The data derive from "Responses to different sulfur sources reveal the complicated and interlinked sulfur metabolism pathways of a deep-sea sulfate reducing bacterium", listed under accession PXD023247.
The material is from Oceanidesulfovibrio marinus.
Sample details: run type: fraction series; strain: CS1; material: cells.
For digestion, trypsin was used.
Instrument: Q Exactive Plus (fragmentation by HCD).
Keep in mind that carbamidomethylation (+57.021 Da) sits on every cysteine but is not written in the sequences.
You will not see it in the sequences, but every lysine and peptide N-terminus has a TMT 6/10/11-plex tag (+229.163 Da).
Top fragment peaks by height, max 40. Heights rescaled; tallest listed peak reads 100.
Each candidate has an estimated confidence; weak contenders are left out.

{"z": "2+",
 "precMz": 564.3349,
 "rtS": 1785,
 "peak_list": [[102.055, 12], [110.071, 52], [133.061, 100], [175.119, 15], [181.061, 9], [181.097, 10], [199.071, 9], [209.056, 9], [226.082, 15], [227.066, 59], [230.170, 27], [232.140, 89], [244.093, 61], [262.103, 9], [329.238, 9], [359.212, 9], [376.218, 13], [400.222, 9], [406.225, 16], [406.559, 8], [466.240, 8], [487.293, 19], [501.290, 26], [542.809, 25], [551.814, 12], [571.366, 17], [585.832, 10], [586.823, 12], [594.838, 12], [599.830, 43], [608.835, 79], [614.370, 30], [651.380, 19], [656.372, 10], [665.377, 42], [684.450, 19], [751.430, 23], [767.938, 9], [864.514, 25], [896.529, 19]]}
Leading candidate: EVLLPDGR
Probability: 0.98
Other contenders: none close
Molecular formula: C47[13C]4H87N12[15N]O15
Mass error: +0.3 ppm
Backbone bonds with an ion: 5 of 7
Neutral mass: 1126.655 Da
Order taken from the database: V2-L3, P5-D6
Fragment ions: 102.055 immonium E, 175.119 y1, 230.170 whole tag, 232.140 y2, 359.212 b1, 571.366 b3, 684.450 b4, 896.529 b6